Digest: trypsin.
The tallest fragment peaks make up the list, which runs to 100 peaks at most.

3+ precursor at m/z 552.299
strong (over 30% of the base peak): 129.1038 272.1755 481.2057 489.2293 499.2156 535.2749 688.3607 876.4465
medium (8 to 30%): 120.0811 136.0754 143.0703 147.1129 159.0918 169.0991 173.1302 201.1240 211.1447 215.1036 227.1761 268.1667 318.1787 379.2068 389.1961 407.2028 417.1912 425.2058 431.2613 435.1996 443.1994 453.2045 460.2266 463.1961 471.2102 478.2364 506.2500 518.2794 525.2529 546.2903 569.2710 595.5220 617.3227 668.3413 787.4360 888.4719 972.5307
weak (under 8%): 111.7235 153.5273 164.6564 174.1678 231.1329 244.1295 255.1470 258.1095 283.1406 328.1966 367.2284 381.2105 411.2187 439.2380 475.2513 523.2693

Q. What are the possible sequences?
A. VDWPAVVTVAADLGNK
Confidence: 0.99
Also possible: none in contention

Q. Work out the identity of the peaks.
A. y(1) 147.1129, y(3) 318.1787, y(4) 431.2613, y(5) 546.2903, y(6) 617.3227, y(7) 688.3607, y(8) 787.4360, y(9) 888.4719, b(2) 215.1036, b(5) 569.2710, b(6) 668.3413, y(1)-18 129.1038, y(2)-17 244.1295, Imm-W 159.0918

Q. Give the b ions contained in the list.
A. b2, b5 and b6.

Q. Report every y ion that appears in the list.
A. y1, y3, y4, y5, y6, y7, y8 and y9.

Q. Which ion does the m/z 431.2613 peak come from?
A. m/z 431.2613 = y(4); the last 4 residues (LGNK), charge 1+.